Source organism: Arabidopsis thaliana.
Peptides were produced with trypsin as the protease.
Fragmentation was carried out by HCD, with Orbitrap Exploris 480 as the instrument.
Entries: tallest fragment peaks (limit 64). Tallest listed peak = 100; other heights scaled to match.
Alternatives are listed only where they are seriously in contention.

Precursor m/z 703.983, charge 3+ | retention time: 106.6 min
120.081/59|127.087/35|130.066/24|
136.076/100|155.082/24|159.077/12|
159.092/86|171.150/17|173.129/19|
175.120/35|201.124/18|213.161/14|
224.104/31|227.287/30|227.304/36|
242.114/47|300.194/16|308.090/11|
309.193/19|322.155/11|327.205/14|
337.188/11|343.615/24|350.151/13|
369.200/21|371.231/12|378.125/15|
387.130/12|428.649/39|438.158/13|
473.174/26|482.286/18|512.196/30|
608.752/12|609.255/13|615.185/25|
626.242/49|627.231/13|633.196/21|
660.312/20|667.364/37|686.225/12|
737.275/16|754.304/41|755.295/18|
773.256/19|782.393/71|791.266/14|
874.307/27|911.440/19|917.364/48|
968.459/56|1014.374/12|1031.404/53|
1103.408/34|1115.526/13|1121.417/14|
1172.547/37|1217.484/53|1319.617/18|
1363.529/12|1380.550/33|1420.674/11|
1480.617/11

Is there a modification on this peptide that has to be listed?
Yes, report methylthio (MMTS) blocking on C5 and deamidation on N13.

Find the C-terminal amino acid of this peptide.
The residue is arginine (R).

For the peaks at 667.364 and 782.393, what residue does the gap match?
The step is 115.029; asparagine (N) with deamidation has residue mass 115.027 and matches it.

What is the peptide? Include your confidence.
GPSIC(+45.99)WTFGFGEN(+0.98)GQLGHR
Probability correct: 99%

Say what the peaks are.
imm(F) 120.08; a(2)+ 127.09; b(2)+ 155.08; imm(W) 159.09; y(1)+ 175.12; b(3)-H2O+ 224.10; b(3)+ 242.11; b(4)-H2O+ 337.19; y(3)+ 369.20; y(4)+ 482.29; y(12)++ 660.31; y(6)+ 667.36; y(7)+ 782.39; y(8)+ 911.44; y(9)+ 968.46; y(10)+ 1115.53; y(11)+ 1172.55; y(12)+ 1319.62; y(13)+ 1420.67

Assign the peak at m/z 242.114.
Ion: b(3)+. m/z: 242.114. Corresponds to the first 3 residues (GPS), charge 1+.

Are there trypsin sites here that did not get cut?
It has none.